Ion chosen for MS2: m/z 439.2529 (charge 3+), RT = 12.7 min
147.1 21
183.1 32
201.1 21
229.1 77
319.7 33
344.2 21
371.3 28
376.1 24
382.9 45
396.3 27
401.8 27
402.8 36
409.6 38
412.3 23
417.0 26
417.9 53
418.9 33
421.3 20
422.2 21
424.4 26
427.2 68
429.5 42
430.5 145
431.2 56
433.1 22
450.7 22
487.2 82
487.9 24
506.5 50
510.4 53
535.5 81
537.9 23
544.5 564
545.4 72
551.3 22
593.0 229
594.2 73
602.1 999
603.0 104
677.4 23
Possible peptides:
  IDDIVKDKIEK - 99%
Chemical formula: C58H102N14O20
Precursor error: -2.0 ppm
Backbone bonds with an ion: 5 of 10
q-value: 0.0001
Protein match: Uncharacterized protein (Tb06.4M18.330, Q584U8)
Taxon: Trypanosoma brucei
Observed mass: 1314.737 Da
Fragment ions:
  147.1 y1+
  201.1 a2+
  229.1 b2+
  344.2 b3+
  430.5 y7++
  487.2 y8++
  535.5 y9-H2O++
  544.5 y9++
  593.0 y10-H2O++
  602.1 y10++

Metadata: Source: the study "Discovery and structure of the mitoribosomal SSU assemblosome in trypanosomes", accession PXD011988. The sample material stems from Trypanosoma brucei brucei TREU927. Experimental condition: strain: TREU927; material: affinity-purified mitoribosomal small subunit assembly intermediate. Digestion enzyme: trypsin. Source instrument: LTQ Orbitrap Elite. MS2 resolution: low (0.5 m/z tolerance).